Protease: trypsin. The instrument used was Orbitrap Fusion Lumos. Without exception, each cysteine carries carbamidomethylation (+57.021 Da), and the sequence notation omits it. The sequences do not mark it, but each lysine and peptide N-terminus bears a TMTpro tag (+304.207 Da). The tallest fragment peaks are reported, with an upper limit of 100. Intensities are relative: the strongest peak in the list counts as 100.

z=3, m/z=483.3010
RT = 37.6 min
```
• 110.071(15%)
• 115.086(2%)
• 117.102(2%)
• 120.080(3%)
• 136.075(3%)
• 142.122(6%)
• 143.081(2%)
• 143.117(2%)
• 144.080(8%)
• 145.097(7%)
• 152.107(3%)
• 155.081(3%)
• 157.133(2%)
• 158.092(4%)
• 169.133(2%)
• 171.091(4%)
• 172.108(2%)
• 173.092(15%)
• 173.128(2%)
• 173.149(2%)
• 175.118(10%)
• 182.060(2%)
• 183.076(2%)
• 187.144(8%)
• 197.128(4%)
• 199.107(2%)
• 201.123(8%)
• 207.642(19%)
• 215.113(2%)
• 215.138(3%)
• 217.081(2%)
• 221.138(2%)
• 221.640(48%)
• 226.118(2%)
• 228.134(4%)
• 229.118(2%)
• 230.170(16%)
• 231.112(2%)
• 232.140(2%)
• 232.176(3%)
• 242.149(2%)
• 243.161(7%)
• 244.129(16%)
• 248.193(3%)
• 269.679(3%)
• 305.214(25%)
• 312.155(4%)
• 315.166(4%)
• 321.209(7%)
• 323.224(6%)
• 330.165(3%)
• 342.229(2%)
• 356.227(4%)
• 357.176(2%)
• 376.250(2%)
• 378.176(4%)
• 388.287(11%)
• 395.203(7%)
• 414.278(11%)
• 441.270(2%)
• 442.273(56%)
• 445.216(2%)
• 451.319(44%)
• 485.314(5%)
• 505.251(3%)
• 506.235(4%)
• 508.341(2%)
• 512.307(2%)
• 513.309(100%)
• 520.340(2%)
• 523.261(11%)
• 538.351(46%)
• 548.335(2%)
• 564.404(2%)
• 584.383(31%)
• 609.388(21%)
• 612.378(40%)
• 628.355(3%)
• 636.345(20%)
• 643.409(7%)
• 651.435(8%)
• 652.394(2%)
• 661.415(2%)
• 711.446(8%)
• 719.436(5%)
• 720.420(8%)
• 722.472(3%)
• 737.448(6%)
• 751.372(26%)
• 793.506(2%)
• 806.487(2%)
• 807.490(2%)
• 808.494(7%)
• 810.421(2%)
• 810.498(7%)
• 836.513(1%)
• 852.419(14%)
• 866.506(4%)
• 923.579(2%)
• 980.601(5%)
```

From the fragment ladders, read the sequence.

Precursor neutral mass is 1446.881 Da (m/z 483.3010, charge state 3+).

y series | from C-terminus | start H2O + H+ (19.018):
y1 451.319: +432.301 = K(+304.21)
y2 538.351: +87.032 = S
y3 609.388: +71.037 = A
y4 737.448: +128.060 = Q
y5 836.513: +99.065 = V
How far from the last y ion to MH+? 611.38 = an unresolved gap

We read the b series from the N-terminus, starting from a proton (1.007):
b1 442.273: +441.266 = H with the terminal +304.21
b2 513.309: +71.036 = A
b3 612.378: +99.069 = V
b4 711.446: +99.068 = V

Peptide match HAVVQASK; calc. mass 1446.880 Da.

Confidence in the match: confident, 99%
Annotated peaks: H immonium = 110.071; b1 2+ = 221.640; internal VQ = 228.134; y2 2+ = 269.679; intact tag = 305.214; b4 2+ = 356.227; a1 = 414.278; b1 = 442.273; y1 = 451.319; a2 = 485.314; b2 = 513.309; y2-H2O = 520.340; y2 = 538.351; a3 = 584.383; y3 = 609.388; b3 = 612.378; b4 = 711.446; y4-H2O = 719.436; y4-NH3 = 720.420; y4 = 737.448; y5 = 836.513